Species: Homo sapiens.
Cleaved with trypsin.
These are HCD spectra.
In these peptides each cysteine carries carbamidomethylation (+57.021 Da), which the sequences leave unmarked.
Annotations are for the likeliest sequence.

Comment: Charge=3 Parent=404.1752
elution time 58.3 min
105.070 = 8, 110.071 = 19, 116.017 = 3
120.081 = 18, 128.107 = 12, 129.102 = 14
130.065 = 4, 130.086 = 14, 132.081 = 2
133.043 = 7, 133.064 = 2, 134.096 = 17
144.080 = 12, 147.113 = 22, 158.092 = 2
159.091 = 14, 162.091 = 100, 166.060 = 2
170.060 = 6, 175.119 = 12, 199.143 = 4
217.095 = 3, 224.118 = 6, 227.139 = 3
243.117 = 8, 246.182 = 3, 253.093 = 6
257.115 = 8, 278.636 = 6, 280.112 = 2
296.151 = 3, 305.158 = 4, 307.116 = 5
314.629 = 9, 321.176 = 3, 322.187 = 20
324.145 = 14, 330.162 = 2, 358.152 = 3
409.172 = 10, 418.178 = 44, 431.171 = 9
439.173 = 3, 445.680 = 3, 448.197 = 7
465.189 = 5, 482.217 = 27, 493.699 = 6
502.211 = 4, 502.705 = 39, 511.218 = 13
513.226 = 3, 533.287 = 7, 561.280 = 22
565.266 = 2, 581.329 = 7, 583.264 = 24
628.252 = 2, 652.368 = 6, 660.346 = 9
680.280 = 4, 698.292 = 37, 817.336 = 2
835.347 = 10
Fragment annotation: y1 +R at 175.12, y2 +F at 322.19, y3 +C at 482.22, y4 +T at 583.26, y5 +D at 698.29, y6 +H at 835.35, y6 2+ at 418.18, y7 2+ +W at 511.22, b3 +[+42.0106]-FWH at 513.23, b3 2+ at 257.12, b4 +D at 628.25, b4 2+ at 314.63, y1-NH3 at 158.09, y2-NH3 at 305.16, y3-NH3 at 465.19, y5-H2O at 680.28, y6-H2O at 817.34, y6-H2O 2+ at 409.17, y7-H2O 2+ at 502.21, y7-NH3 2+ at 502.71, b2-H2O at 358.15, a1 at 162.09, int. HD at 253.09, int. WH-CO at 296.15, int. WH at 324.15, int. WHD at 439.17, imm H at 110.07, imm F at 120.08, imm C(cam) at 133.04, imm W at 159.09
Suggested sequence: [+42.0106]-FWHDTCFR, near certain, 99%
Modifications: acetylation on the N-terminus
Chemical formula: C56H71N15O14S
Precursor error: +1.0 ppm
Cleavages seen: 7 of 7
Protein match: Four and a half LIM domains protein 1 (FHL1, Q13642)
Residues: 60-67
Protein's organism: Homo sapiens
Order not fixed by the main ion series: none